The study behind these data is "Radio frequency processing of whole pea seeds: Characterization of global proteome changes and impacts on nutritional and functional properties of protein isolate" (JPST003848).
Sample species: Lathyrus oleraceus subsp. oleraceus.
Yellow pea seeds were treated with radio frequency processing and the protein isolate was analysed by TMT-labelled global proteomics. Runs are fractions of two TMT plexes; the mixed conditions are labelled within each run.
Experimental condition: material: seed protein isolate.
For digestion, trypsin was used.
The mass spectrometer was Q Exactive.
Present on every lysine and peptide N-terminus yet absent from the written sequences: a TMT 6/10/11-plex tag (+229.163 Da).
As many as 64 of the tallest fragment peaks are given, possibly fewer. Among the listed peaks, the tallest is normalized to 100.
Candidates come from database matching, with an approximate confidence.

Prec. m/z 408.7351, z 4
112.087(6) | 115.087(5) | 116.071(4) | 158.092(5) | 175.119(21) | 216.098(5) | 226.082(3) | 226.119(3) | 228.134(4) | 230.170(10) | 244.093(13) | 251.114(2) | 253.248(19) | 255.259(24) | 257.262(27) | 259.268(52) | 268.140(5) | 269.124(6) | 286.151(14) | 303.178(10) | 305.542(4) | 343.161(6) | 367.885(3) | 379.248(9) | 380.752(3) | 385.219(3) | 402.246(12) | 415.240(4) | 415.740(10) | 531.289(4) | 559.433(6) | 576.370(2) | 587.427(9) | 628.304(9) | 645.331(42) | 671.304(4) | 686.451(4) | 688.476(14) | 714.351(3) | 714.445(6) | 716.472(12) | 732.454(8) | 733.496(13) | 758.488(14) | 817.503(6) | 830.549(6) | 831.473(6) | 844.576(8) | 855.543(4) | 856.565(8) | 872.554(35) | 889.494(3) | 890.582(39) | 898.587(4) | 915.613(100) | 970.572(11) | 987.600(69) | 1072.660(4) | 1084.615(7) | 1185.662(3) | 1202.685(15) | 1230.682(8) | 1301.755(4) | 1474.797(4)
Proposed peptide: GDKIDENVQR
Conf.: 95%
Modified residues: only the fixed ones
Explained intensity: 25%
Bonds covered: 5 of 9
Species: Pisum sativum
Measured neutral mass: 1630.911 Da
Stretches of unproven order: G1-I4, E6-N7
What each peak is:
112.087	R-NH3 immonium
158.092	y(1)-NH3
175.119	y(1)
230.170	intact tag
286.151	y(2)-NH3
303.178	y(2)
343.161	internal-ENV
385.219	y(3)-NH3
402.246	y(3)
628.304	y(5)-NH3
645.331	y(5)
872.554	b(4)
1202.685	a(7)
1230.682	b(7)